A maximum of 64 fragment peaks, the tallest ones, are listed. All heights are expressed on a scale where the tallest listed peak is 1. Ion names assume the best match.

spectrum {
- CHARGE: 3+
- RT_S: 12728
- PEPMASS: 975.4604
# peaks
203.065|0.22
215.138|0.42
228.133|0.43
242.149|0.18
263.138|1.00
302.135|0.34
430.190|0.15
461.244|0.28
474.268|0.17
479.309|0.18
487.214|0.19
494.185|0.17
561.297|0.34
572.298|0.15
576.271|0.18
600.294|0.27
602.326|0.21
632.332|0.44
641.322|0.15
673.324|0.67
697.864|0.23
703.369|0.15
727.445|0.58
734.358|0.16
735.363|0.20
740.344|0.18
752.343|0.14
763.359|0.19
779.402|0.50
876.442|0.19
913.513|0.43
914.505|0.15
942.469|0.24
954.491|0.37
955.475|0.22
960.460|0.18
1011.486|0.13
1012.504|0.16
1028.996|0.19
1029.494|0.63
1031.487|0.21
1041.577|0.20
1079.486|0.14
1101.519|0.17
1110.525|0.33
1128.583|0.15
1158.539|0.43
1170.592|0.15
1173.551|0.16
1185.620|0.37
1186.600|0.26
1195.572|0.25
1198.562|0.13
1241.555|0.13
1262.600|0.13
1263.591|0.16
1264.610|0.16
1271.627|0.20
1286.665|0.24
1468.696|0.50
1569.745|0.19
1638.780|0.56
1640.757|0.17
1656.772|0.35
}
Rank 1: unidentified
Neutral mass: 2923.359 Da

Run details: Conditions of this sample: organism: Synechococcus; treatment: cyanophage infection. The sample was digested using trypsin. Acquisition: HCD on Q Exactive.